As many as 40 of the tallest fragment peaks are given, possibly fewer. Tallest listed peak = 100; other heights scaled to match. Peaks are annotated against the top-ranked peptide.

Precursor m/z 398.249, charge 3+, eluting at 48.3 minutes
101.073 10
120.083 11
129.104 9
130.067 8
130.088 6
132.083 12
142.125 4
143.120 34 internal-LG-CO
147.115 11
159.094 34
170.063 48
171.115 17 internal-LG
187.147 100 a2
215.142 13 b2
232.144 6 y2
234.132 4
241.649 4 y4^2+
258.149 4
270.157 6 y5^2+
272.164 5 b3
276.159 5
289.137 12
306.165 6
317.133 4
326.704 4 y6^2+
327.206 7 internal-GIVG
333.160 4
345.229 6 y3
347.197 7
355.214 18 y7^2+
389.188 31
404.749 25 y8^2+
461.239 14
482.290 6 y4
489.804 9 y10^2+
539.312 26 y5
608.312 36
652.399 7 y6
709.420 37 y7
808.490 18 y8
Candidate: TLGIVGLGHIGR
Probability correct: 99%
Chemical formula: C53H93N17O14 | Theoretical neutral mass: 1191.7088 Da | Matched intensity: 55% | Bond coverage: 9 of 11 | Neutral mass: 1191.725 Da | Order not shown by the fragments: T1-L2, G11-R12

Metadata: The protease here was trypsin. Instrument: Q Exactive HF-X, HCD.